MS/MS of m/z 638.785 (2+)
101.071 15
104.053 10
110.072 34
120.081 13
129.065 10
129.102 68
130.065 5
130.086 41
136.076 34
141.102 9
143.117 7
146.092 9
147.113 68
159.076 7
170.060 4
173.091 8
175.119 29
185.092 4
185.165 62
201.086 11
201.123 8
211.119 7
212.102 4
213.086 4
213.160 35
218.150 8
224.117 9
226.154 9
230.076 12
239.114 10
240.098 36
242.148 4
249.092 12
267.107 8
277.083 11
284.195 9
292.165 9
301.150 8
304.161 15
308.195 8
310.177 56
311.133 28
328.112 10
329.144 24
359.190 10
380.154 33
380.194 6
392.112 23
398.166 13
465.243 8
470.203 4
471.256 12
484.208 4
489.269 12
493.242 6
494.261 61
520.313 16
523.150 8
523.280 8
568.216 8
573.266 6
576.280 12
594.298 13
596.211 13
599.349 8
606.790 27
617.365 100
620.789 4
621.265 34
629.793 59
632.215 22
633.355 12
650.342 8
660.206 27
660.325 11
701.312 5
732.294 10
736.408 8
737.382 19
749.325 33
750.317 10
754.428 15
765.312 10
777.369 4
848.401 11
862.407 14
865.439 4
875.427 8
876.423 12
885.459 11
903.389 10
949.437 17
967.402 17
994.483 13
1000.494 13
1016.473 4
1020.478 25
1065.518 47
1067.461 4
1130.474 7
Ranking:
1) M[Oxidation]EDMHPPLYK (prob. 0.99)
Molecular formula: C56H85N13O17S2
Monoisotopic mass: 1275.5628 Da
Explained intensity: 43%
Backbone bonds with an ion: 7 of 9
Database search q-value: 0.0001
Order not fixed by the main ion series: M1-E2, P7-L8
Fragment assignments: 104.053 imm(M), 110.072 imm(H), 129.102 y1-H2O, 130.086 y1-NH3, 136.076 imm(Y), 147.113 y1, 213.086 b2-CH4SO, 249.092 a2, 277.083 b2, 292.165 y2-H2O, 308.195 PPL internal, 310.177 y2, 328.112 b3-CH4SO, 392.112 b3, 484.208 b8++, 520.313 y4, 523.150 b4, 596.211 b5-CH4SO, 606.790 precursor-CH4SO++, 617.365 y5, 629.793 precursor-H2O++, 632.215 a5, 660.206 b5, 754.428 y6, 885.459 y7, 967.402 b8, 1000.494 y8, 1130.474 b9
Further peaks fit a co-eluting peptide: VIAEQSGVPSYK, 2+, precursor 639.34. Ions: 213.160 b2, 284.195 b3, 494.261 y4, 737.382 y7, 865.439 y8, 994.483 y9, 1065.518 y10

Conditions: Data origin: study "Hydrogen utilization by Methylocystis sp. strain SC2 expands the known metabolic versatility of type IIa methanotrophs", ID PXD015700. Species: Methylocystis hydrogenophila. Conditions of this sample: strain: SC2; material: cells. Proteins were proteolysed with trypsin. The mass spectrometer used for acquisition was Q Exactive.